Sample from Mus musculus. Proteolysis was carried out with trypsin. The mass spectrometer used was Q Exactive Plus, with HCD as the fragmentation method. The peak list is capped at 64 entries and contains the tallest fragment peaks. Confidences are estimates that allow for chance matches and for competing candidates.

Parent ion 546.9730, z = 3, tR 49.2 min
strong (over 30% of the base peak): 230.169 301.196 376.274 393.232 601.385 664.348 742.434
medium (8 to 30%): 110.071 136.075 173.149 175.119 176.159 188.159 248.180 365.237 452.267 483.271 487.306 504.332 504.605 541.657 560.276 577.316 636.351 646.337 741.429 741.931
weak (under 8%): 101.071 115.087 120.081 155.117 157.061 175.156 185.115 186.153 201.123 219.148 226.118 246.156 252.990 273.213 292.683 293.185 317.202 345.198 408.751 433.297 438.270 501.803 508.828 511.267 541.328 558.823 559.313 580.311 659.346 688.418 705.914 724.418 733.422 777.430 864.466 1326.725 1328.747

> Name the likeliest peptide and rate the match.
* (tmt)-YPSSISSSPQK(tmt)	0.99

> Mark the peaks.
mz,ion
101.071,immonium Q
136.075,immonium Y
201.123,int. SI
226.118,int. PQ
230.169,tag ion
292.683,y3-NH3^2+
301.196,y3^2+
365.237,a1
376.274,y1
393.232,b1
487.306,y2-NH3
504.332,y2
577.316,b3
601.385,y3
636.351,a4
646.337,b4-H2O
664.348,b4
688.418,y4
777.430,b5
864.466,b6